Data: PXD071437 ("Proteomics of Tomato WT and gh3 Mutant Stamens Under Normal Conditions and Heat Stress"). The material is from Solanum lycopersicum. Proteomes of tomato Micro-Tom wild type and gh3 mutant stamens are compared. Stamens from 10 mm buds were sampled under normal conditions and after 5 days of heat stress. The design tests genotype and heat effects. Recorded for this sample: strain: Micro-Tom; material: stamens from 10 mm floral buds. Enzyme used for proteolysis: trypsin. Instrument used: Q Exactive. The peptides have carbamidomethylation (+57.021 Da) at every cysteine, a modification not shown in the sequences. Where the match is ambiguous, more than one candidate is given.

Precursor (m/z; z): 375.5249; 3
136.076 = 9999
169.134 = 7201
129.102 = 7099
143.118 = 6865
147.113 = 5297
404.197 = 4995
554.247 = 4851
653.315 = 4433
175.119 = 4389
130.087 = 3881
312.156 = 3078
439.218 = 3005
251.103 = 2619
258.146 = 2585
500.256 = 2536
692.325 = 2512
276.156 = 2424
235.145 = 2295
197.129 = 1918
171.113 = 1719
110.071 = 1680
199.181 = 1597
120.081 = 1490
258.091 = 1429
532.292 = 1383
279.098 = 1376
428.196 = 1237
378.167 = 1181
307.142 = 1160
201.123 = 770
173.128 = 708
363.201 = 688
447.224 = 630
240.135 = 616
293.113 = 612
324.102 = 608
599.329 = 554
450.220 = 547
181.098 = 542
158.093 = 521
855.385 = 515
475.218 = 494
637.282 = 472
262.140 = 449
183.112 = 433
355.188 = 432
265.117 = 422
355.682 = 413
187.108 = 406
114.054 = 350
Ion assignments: 147.113 [y1], 307.142 [y2], 404.197 [y3], 532.292 [y4], 692.325 [y5], 855.385 [y6], 428.196 [y6^2], 171.113 [b2], 129.102 [y1-H2O], 130.087 [y1-NH3], 143.118 [a2], 136.076 [Y immonium]
Candidates, best first:
  GLVYCKPCK | 0.99
Chemical formula: C49H81N13O13S2
Calculated monoisotopic mass: 1123.5518 Da
Matched intensity: 43%
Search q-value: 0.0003